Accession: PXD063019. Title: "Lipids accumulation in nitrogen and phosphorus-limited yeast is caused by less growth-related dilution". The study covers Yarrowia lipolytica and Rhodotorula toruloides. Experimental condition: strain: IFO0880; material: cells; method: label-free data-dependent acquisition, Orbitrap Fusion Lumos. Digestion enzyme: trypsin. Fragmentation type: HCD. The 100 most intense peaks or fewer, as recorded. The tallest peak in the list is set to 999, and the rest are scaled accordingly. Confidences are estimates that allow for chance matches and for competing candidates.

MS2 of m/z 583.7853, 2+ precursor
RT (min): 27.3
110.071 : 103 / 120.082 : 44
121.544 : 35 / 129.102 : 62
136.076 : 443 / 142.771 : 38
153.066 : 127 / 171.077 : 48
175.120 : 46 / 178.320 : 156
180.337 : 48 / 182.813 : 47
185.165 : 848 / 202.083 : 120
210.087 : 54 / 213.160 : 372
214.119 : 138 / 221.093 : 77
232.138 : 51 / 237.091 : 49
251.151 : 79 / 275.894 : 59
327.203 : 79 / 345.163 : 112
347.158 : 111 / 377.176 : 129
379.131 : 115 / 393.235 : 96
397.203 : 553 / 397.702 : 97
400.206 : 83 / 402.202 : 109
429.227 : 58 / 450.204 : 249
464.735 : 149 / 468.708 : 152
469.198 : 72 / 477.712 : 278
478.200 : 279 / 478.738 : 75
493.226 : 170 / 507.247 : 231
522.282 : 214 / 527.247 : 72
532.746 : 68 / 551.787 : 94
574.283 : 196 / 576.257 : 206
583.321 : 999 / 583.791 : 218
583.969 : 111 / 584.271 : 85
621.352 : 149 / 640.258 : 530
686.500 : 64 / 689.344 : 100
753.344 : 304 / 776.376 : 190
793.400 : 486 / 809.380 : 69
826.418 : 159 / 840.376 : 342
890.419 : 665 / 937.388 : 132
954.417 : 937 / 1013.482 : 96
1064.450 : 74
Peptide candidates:
1. LVNSLM[+15.9949]M[+15.9949]NGR, 99%
Modifications: oxidation on M6 and oxidation on M7
Theoretical neutral mass: 1165.5584 Da
Mass error: -2.0 ppm
Matched intensity: 49%
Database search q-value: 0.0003
Neutral mass: 1165.556 Da
What each peak is: 175.120 (y1 +R); 232.138 (y2 +G); 493.226 (y4 +M[+15.9949]N); 640.258 (y5 +M[+15.9949]); 753.344 (y6 +L); 377.176 (y6++); 840.376 (y7 +S); 954.417 (y8 +N); 477.712 (y8++); 527.247 (y9++ +V); 213.160 (b2 +LV); 327.203 (b3 +N); 576.257 (y5-CH4SO); 689.344 (y6-CH4SO); 776.376 (y7-CH4SO); 890.419 (y8-CH4SO); 937.388 (y8-NH3); 468.708 (y8-H2O++); 469.198 (y8-NH3++); 185.165 (a2); 551.787 (p-CH4SO++); 583.791 (p++); 202.083 (internal-NS); 214.119 (internal-VN)